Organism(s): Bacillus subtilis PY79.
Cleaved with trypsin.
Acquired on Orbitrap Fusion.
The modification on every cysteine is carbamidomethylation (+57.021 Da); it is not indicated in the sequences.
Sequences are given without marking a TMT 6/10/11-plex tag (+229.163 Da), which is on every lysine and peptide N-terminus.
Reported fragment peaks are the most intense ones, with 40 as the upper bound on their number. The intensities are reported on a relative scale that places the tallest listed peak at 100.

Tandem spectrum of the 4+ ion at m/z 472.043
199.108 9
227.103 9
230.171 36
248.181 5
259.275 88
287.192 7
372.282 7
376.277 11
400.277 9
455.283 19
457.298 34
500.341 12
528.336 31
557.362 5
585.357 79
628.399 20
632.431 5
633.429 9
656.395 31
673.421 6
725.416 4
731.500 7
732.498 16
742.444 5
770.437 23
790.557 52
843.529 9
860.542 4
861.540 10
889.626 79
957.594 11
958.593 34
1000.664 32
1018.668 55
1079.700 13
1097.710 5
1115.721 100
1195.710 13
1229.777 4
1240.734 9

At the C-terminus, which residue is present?
Lysine, symbol K.

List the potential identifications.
{"GLGAGANPEVGKK": "confident, 99%"}

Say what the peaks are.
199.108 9 internal PE-CO
227.103 9 internal PE
230.171 36 cleaved tag
248.181 5 unassigned
259.275 88 unassigned
287.192 7 b1
372.282 7 a2
376.277 11 y1
400.277 9 b2
455.283 19 unassigned
457.298 34 b3
500.341 12 a4
528.336 31 b4
557.362 5 a5
585.357 79 b5
628.399 20 a6
632.431 5 unassigned
633.429 9 unassigned
656.395 31 b6
673.421 6 unassigned
725.416 4 unassigned
731.500 7 unassigned
732.498 16 unassigned
742.444 5 a7
770.437 23 b7
790.557 52 y3
843.529 9 unassigned
860.542 4 unassigned
861.540 10 unassigned
889.626 79 y4
957.594 11 unassigned
958.593 34 unassigned
1000.664 32 y5-H2O
1018.668 55 y5
1079.700 13 unassigned
1097.710 5 y6-H2O
1115.721 100 y6
1195.710 13 unassigned
1229.777 4 unassigned
1240.734 9 unassigned